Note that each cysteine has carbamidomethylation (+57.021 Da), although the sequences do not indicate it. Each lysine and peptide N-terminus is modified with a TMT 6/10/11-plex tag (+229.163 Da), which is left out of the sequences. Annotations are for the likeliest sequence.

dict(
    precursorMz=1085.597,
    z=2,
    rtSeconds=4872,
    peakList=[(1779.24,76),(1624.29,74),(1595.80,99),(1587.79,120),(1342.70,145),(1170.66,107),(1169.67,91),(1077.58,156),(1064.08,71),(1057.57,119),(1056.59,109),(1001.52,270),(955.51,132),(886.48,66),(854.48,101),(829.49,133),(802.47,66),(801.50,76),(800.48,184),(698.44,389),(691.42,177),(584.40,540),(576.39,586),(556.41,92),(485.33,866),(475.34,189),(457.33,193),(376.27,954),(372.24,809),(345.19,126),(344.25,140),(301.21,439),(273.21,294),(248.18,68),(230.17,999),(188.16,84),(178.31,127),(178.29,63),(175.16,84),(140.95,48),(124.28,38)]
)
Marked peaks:
whole tag: 230.17
y1: 376.27
b3: 485.33
b2: 372.24
y3: 576.39
b4: 584.40
b1: 301.21
b5: 698.44
a1: 273.21
b8: 1001.52
a3: 457.33
y2: 475.34
y4: 691.42
a2: 344.25
b6: 829.49
y5: 854.48
y8: 1169.67
Plausible peptides:
1. AALVNMGDLTTYDTVK (confidence 0.99)
Chemical formula: C90[13C]8H162N20[15N]2O30S
Calculated mass: 2169.1757 Da
Bonds covered: 12 of 15
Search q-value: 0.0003
Order taken from the database: G7-D8, L9-T11

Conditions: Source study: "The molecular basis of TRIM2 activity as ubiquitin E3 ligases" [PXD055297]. Species listed for the study: Homo sapiens and Mus musculus. The study identifies ubiquitination substrates of the E3 ligase TRIM2 with ubiquitin-specific proximity labelling and TMT proteomics in transfected HEK293-T cells, maps TMEM106B ubiquitination sites and interactors, and profiles the full proteome of wild type versus TRIM2/TRIM3 double knockout mouse stem cell-derived neurons. Sample details: method: TMT isobaric labelling, high pH reversed-phase fractionation, nanoLC-MS/MS DDA; fraction: fraction 3. The enzyme used for digestion was trypsin. Fragmentation was done with HCD.